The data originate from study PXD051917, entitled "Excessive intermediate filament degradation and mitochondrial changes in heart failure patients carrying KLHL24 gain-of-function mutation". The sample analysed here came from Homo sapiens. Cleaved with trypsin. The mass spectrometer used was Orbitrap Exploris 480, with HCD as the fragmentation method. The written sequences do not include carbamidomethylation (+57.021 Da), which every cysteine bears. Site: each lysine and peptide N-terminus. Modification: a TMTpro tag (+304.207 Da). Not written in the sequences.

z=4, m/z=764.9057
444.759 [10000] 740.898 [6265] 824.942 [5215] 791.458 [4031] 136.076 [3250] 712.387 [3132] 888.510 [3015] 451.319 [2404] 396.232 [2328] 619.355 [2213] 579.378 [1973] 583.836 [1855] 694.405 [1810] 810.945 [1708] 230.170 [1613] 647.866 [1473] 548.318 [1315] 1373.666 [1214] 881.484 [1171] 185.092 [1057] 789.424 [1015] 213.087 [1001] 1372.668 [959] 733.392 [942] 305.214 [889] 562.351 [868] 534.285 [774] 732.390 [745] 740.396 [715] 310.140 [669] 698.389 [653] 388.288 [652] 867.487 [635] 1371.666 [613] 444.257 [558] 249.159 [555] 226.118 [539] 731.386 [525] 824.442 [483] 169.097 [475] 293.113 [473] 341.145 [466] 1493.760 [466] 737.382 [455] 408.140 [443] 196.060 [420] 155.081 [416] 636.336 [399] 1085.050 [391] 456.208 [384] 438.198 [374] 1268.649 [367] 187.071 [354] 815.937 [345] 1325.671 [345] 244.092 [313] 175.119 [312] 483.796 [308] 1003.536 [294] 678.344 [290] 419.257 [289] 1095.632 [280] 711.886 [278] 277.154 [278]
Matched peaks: {"y1": 451.32, "y2": 579.38, "y3": 694.41, "y4": 791.46, "y4++": 396.23, "y5": 888.51, "y5++": 444.76, "y6": 1003.54, "b1": 419.26, "b2": 534.29, "b3++": 483.80, "b4": 1095.63, "b4++": 548.32, "b5++": 583.84, "b6++": 619.36, "b7++": 647.87, "b8++": 712.39, "b9++": 740.90, "b10++": 789.42, "b11++": 824.94, "b12++": 881.48, "b15++": 1085.05, "y2-NH3": 562.35, "y10-H2O++": 731.39, "b9-NH3++": 732.39, "b11-H2O++": 815.94, "internal GP": 155.08, "internal PA": 169.10, "internal DP-CO": 185.09, "internal GE": 187.07, "internal DP": 213.09, "internal GPA": 226.12, "internal DQ": 244.09, "internal LY-CO": 249.16, "internal LY": 277.15, "internal YE": 293.11, "internal DPP": 310.14, "internal PDQ": 341.15, "internal YED": 408.14, "internal PPDQ": 438.20, "Y immonium": 136.08, "intact tag": 305.21}
Possible peptides:
1. NDKEAAGEGPALYEDPPDQK (99%)
Precursor mass error: +0.6 ppm | Share of listed intensity explained: 82% | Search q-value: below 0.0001 | Species: Homo sapiens | Measured neutral mass: 3055.594 Da